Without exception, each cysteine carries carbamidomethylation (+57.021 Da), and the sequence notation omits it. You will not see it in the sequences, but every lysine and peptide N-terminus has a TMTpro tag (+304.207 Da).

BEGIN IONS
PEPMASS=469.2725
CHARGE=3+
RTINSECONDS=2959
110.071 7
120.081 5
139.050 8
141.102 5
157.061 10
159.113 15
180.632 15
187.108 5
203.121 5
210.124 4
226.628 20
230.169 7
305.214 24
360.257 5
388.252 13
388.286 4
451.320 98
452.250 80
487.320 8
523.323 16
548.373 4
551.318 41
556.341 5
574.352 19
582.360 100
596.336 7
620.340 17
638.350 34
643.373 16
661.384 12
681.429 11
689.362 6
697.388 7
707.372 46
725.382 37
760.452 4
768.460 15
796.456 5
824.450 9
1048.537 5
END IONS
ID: M(+15.99)VSSVMK
Confidence: near certain
Modifications: oxidation on M1; Formula: C48[13C]14H110N10[15N]4O17S2; Calculated mass: 1404.7966 Da; Explained intensity: 80%; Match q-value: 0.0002; Observed mass: 1404.796 Da; Order not shown by the fragments: none
Identified fragments: 451.320 -> y1; 582.360 -> y2; 681.429 -> y3; 768.460 -> y4; 452.250 -> b1; 551.318 -> b2; 638.350 -> b3; 725.382 -> b4; 824.450 -> b5; 487.320 -> b2-CH4SO; 574.352 -> b3-CH4SO; 620.340 -> b3-H2O; 661.384 -> b4-CH4SO; 707.372 -> b4-H2O; 760.452 -> b5-CH4SO; 523.323 -> a2; 697.388 -> a4; 796.456 -> a5; 159.113 -> VS-CO internal; 187.108 -> VS internal; 305.214 -> whole tag

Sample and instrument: Sample origin: Rattus norvegicus. The proteins were cleaved with trypsin. The spectra were recorded on Q Exactive HF.